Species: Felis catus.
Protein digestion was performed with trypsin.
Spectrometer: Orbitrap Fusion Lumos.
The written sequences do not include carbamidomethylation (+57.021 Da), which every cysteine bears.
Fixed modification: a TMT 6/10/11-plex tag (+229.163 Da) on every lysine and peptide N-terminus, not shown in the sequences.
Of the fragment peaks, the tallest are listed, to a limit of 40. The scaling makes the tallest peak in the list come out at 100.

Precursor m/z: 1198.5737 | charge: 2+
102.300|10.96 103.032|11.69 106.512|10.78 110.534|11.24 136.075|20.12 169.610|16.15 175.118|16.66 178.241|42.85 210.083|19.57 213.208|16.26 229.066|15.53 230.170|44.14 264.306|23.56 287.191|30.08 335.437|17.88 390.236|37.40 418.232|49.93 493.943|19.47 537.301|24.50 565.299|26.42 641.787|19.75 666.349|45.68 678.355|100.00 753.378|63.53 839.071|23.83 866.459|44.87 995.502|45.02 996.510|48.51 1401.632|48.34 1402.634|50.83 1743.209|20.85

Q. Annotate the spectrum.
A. 136.075 (Y immonium), 175.118 (y1), 230.170 (cleaved tag), 287.191 (b1), 390.236 (a2), 418.232 (b2), 537.301 (a3), 565.299 (b3), 666.349 (b4), 678.355 (y6), 753.378 (b5), 866.459 (b6), 995.502 (b7), 996.510 (b7 13C), 1401.632 (y12), 1402.634 (y12 13C)

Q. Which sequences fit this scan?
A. GMFTSIEPGYYQDGEFGIR, 0.99

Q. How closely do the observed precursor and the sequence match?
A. The expected m/z is 1198.5751, making the error -1.2 ppm.

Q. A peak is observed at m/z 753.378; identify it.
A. Peak m/z 753.378 -> b5: the first 5 residues (GMFTS), charge 1+.